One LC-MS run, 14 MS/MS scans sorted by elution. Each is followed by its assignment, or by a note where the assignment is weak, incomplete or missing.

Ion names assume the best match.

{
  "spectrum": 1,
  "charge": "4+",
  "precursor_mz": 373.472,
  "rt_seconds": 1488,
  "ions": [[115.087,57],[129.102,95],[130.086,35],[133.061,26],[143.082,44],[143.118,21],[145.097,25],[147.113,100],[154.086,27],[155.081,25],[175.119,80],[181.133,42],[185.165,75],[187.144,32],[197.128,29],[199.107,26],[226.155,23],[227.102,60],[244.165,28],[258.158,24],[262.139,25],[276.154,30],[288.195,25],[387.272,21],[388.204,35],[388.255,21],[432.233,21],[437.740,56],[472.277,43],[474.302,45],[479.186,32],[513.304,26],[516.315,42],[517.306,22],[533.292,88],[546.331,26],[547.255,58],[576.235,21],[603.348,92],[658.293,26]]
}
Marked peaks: y1 +K (147.113), y2 +P (244.165), y5 +PTA (513.304), y12^2+ (603.348), y1-18 (129.102), y1-17 (130.086), y2-18 (226.155), y10-18^2+ (517.306), b2-18 (155.081), a2 (145.097)
Peptide: ATLGPKPGQKPTAPK (90%)
Mods: none; Observed mass: 1489.859 Da; Order not shown by the fragments: A1-L3, G4-K10, P11-A13

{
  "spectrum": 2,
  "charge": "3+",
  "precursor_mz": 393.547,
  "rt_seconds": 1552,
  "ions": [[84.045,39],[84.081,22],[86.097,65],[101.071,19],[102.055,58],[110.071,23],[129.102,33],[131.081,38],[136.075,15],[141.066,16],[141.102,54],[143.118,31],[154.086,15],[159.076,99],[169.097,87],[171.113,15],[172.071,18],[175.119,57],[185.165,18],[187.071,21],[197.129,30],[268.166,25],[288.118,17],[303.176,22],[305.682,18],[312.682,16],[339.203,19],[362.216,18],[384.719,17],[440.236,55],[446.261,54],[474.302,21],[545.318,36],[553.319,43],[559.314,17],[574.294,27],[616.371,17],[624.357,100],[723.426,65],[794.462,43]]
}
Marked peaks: y1 +R (175.119), y2 +Q (303.176), y3 +H (440.236), y4 +I (553.319), y5 +A (624.357), y5^2+ (312.682), y6 +V (723.426), y6^2+ (362.216), y7 +A (794.462), y8^2+ +P (446.261), b2 +TG (159.076), b3 +E (288.118), b2-18 (141.066), a2 (131.081), int PA-28 (141.102), int AV-28 (143.118), int PA (169.097), int AV (171.113), int GE (187.071), int PAV (268.166), int PAVA (339.203), imm. E-18 (84.045), imm. L/I (86.097), imm. Q (101.071), imm. E (102.055), imm. H (110.071)
Peptide: TGEPAVAIHQR (99%)
Mods: none; Observed mass: 1177.619 Da; Order not shown by the fragments: T1-G2

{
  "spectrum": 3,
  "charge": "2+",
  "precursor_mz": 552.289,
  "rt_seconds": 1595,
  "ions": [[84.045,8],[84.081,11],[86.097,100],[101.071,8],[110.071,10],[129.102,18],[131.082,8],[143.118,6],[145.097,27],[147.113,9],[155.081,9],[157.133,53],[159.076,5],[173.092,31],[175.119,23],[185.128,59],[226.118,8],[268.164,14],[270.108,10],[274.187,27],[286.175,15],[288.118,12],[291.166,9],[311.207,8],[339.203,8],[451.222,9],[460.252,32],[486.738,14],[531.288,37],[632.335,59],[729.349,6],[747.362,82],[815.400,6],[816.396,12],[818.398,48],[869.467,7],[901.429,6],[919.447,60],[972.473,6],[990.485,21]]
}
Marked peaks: y1 +R (175.119), y2 +V (274.187), y4 +GE (460.252), y5 +A (531.288), y6 +T (632.335), y7 +D (747.362), y8 +A (818.398), y9 +T (919.447), y10 +A (990.485), b2 +LA (185.128), b3 +T (286.175), y7-18 (729.349), y9-18 (901.429), y9-18^2+ (451.222), y10-18 (972.473), y10-18^2+ (486.738), b3-18 (268.164), b4-18 (339.203), a2 (157.133), int AT-28 (145.097), int AT-18 (155.081), int AT (173.092), int TAD-18 (270.108), int TAD (288.118), imm. E-18 (84.045), imm. L/I (86.097)
Peptide: LATADTAGEVR (99%)
Mods: none; Observed mass: 1102.563 Da; Order not shown by the fragments: G8-E9

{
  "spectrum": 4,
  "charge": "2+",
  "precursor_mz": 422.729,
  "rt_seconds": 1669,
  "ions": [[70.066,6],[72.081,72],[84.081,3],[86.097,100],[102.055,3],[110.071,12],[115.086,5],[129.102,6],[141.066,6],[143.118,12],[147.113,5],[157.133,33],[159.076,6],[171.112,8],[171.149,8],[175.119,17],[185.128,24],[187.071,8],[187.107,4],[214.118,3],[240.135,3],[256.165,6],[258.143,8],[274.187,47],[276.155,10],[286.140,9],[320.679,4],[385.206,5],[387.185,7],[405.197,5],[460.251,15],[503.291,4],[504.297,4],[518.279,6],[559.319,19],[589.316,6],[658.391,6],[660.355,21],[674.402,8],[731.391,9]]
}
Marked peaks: y1 +R (175.119), y2 +V (274.187), y4 +AD (460.251), y5 +V (559.319), y6 +V (658.391), b2 +AD (187.071), b3 +V (286.140), b4 +V (385.206), a2 (159.076), a3 (258.143), imm. V (72.081)
Peptide: ADVVADVR (99%)
Mods: none; Observed mass: 843.443 Da; Order not shown by the fragments: A1-D2, A5-D6
Further peaks fit a co-eluting peptide: LAAALEEK (2+, m/z 422.74): y1 (147.113), b2 (185.128), b3 (256.165), y2 (276.155), y3 (405.197), y4 (518.279), y5 (589.316), y6 (660.355), y7 (731.391)

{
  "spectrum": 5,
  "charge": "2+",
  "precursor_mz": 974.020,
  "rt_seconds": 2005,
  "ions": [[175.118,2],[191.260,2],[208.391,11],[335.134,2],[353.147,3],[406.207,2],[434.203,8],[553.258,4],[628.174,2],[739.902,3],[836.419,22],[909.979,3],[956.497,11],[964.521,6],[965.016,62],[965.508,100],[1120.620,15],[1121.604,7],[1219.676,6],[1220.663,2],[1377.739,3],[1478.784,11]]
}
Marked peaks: y1 +R (175.118), y8 (836.419), y9 +K (964.521), y11 +GV (1120.620), y12 +V (1219.676), y14 +GT (1377.739), y15 +T (1478.784), y15^2+ (739.902), y19^2+ (909.979), b4-17 (353.147), b6-17 (553.258), parent-18^2+ (965.016), parent-17^2+ (965.508)
Peptide: QPGSVTGTVGVKPTYGGVSR (90%)
Mods: none; Observed mass: 1946.025 Da; Order not shown by the fragments: P2-V5, G7-T8, G10-V11, P13-S19

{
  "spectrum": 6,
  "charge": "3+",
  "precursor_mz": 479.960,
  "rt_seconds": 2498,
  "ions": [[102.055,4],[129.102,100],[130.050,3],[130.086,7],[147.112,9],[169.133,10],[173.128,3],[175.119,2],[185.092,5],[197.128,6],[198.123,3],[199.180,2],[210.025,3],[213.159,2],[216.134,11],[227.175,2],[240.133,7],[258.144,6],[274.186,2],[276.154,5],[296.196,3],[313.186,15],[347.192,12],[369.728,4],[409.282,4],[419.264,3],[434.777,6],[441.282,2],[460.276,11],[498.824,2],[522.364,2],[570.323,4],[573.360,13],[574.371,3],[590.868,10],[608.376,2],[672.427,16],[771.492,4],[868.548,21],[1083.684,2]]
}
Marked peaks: y1 +K (147.112), y2 +E (276.154), y3 +A (347.192), y4 +I (460.276), y5 +L (573.360), y6 +V (672.427), y7 +V (771.492), y8 +P (868.548), y8^2+ (434.777), y9^2+ +K (498.824), y10 +S (1083.684), y11^2+ +P (590.868), b1 +[Acetyl]-S (130.050), b2 +K (258.144), b5 +PSK (570.323), y1-18 (129.102), y1-17 (130.086), b2-18 (240.133), a1 (102.055), int PV-28 (169.133), int PS (185.092), int PV (197.128), int SK-18 (198.123), int LI-28 (199.180), int VL (213.159), int SK (216.134), int LI (227.175), int PVV (296.196), int KPS (313.186), int PVVL (409.282), int KPSK (441.282), int PVVLI (522.364), int PSKPVV (608.376)
Peptide: [Acetyl]-SKPSKPVVLIAEK (98%)
Mods: acetylation on the N-terminus; Observed mass: 1436.858 Da; Order not shown by the fragments: none

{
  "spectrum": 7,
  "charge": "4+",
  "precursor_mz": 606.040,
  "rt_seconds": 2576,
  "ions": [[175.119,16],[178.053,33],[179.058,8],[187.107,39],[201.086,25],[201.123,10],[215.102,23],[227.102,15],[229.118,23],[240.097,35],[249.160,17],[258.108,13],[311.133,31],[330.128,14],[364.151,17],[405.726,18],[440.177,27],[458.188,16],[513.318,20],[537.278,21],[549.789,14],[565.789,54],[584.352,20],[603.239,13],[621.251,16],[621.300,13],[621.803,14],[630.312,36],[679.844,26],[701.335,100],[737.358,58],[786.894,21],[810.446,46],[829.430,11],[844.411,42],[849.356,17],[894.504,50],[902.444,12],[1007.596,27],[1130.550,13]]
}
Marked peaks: y1 +R (175.119), y5 (701.335), y6 +K (829.430), y8^2+ +PF (537.278), y9^2+ +G (565.789), y10^2+ +E (630.312), y11^2+ +V (679.844), y12^2+ +D (737.358), y13^2+ +V (786.894), y14^2+ +D (844.411), b2 +EQ (258.108), b4 +AE (458.188), b5 +Y (621.251), b7 +ID (849.356), y10-18^2+ (621.300), y10-17^2+ (621.803), b2-18 (240.097), b3-18 (311.133), b4-18 (440.177), b5-18 (603.239), int DV-28 (187.107), int AE (201.086), int ID-28 (201.123), int DV (215.102), int PE (227.102), int ID (229.118), int DVD (330.128), int AEY (364.151)
Peptide: EQAEYIDVDVEGPFKPEHYR (99%)
Mods: none; Observed mass: 2420.131 Da; Order not shown by the fragments: E1-Q2, A3-E4, P13-F14, P16-Y19

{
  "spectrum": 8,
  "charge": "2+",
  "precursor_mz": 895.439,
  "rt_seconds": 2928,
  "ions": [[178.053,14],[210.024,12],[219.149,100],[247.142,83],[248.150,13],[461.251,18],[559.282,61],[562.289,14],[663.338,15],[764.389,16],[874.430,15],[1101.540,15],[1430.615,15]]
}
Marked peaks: y3 +WQK (461.251), y5 +TT (663.338), y6 +T (764.389), y12 (1430.615), b2 +FV (247.142), b5 +LDS (562.289), a2 (219.149)
Peptide: FVLDSSTEFTTTWQK (90%)
Mods: none; Observed mass: 1788.863 Da; Order not shown by the fragments: F1-V2, D4-S5, S6-F9, W13-K15

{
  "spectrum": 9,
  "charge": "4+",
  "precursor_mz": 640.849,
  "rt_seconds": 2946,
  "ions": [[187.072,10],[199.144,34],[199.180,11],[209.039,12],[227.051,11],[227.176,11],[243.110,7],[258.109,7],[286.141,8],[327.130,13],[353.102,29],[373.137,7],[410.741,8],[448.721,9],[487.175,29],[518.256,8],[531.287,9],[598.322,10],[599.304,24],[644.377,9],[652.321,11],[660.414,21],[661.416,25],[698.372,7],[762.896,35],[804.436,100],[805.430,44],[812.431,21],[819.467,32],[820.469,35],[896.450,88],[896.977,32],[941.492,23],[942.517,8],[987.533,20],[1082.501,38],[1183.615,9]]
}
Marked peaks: y6 (804.436), y7 +H (941.492), y9 +EL (1183.615), y12^2+ +NQV (762.896), y13^2+ +V (812.431), b2 +LL (227.176), b6 (599.304), b7 +V (698.372), a2 (199.180), int DAA (258.109), int ADV (286.141), int DAAD (373.137)
Peptide: LLDAADVAPAVNQVELHPYLQQR (90%)
Mods: none; Observed mass: 2559.367 Da; Order not shown by the fragments: D3-D6, A8-A10, N12-V14, E15-L16, P18-R23

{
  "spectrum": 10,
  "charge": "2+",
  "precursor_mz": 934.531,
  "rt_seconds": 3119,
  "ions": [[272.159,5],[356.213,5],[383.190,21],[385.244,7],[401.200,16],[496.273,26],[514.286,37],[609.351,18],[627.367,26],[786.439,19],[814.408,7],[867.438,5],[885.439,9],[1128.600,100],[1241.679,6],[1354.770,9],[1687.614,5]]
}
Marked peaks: y8 (786.439), y12 (1128.600), y13 +I (1241.679), y14 +L (1354.770), b4 (401.200), b5 +I (514.286), b6 +L (627.367), b4-18 (383.190), b5-18 (496.273), b6-18 (609.351), int ISA (272.159), int ISAI (385.244)
Peptide: EISAILIPSGTPGFAVAPK (90%)
Mods: none; Observed mass: 1867.047 Da; Order not shown by the fragments: E1-A4, P8-T11, P12-K19

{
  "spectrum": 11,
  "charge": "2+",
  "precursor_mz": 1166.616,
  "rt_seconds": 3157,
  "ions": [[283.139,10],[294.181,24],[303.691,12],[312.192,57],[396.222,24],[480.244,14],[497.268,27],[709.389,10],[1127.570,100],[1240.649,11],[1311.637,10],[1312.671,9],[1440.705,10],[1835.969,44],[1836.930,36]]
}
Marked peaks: y11 (1127.570), y12 +L (1240.649), y14 +EA (1440.705), y18 (1835.969), b3 +ANP (283.139), b4 +L (396.222), b5 +T (497.268), b5-17 (480.244), int PLT-18 (294.181), int PLT (312.192)
Peptide: ANPLTPVAQEALPEGDLAEALGR (90%)
Mods: none; Observed mass: 2331.217 Da; Order not shown by the fragments: A1-P3, P6-Q9, E10-A11, P13-R23

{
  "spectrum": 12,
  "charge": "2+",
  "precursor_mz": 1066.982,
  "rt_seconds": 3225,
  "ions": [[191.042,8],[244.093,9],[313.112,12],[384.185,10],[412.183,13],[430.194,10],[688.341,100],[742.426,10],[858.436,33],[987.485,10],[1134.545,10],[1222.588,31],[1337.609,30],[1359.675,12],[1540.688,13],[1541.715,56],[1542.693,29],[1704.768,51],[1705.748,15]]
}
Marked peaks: y5 (688.341), y7 +GL (858.436), y8 +E (987.485), y9 +F (1134.545), y13 (1540.688), b3 +GGE (244.093), b5 +SV (430.194), b15 (1542.693), b4-18 (313.112), b5-18 (412.183)
Peptide: GGESVYGFDSFEGLPETWR (90%)
Mods: none; Observed mass: 2131.949 Da; Order not shown by the fragments: G1-E3, S4-V5, G7-S10, G13-L14, E16-R19

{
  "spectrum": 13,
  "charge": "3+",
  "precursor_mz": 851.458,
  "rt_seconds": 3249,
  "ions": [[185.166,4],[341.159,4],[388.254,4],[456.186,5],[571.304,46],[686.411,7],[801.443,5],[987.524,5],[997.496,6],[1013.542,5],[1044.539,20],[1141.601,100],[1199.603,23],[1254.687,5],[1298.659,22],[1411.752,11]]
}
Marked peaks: y4 (388.254), y7 +QGL (686.411), y8 +D (801.443), y9 +W (987.524), y10 +G (1044.539), y11 +P (1141.601), y11^2+ (571.304), y12 +I (1254.687), b10 (1013.542), b12 +GE (1199.603), b13 +V (1298.659), b14 +I (1411.752), int PGW (341.159), int PGWD (456.186)
Peptide: GKPFDLNLGAGEVIPGWDQGLAGIK (90%)
Mods: none; Observed mass: 2551.352 Da; Order not shown by the fragments: G1-A10, G11-E12, Q19-L21, A22-K25

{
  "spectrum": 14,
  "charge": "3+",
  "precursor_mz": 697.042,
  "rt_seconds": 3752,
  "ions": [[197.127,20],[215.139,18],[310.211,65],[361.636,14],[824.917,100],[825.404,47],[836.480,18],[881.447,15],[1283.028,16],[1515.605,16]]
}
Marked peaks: y7 (836.480), y15^2+ (824.917), y16^2+ +I (881.447), b2 +IT (215.139), b2-18 (197.127), b3-18 (310.211)
Peptide: ITLIPDDGGEEIVFDKLSK (60%)
Observed mass: 2088.104 Da

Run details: The sample material stems from Amycolatopsis mediterranei S699. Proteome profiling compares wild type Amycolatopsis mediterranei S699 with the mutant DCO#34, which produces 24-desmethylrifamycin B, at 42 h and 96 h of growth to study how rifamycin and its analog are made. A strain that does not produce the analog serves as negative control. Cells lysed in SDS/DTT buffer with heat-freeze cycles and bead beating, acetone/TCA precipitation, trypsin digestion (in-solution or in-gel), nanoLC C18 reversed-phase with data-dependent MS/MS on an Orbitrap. The sample: material: cells. Proteins were subjected to digestion with trypsin. The peptides were measured on Q Exactive.